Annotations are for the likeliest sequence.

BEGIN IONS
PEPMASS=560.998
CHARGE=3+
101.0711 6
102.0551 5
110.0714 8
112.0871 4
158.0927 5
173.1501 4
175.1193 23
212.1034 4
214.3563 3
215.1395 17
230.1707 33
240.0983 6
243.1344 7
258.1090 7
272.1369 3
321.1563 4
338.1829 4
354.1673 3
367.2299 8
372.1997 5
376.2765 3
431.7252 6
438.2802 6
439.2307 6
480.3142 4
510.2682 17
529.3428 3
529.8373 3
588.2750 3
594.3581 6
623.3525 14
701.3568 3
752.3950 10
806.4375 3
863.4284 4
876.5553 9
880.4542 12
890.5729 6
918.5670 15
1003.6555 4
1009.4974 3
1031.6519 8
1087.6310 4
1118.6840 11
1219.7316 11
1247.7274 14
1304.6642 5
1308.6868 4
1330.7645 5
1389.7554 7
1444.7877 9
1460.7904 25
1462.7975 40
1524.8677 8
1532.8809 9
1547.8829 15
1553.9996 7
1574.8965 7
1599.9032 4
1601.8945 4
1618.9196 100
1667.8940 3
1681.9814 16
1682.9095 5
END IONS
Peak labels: 102.06 [imm E]; 110.07 [imm H]; 112.09 [imm R-NH3]; 158.09 [y1-NH3]; 175.12 [y1]; 230.17 [whole tag]; 367.23 [b1]; 438.28 [y5^2]; 480.31 [b2]; 594.36 [b3]; 806.44 [b5]; 1087.63 [y7]
Best match: [TMT6plex]-HLNPDTELK[TMT6plex]R (confidence 0.90)
Cleavages seen: 5 of 9
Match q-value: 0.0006
Species: Homo sapiens

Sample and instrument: Origin (species): Homo sapiens. Conditions of this sample: strain: iPSC line with NKX2-1 GFP and SFTPC tdTomato reporters; material: iPSC-derived alveolar epithelial type 2 cells; genotype: doxycycline-inducible KRAS G12D in AAVS1; extract: whole proteome; tmt mix: doxycycline vs vehicle. Digest: trypsin. Spectra from Q Exactive HF-X. Multiply charged fragments may be listed at their singly charged m/z, since the data were charge-deconvoluted.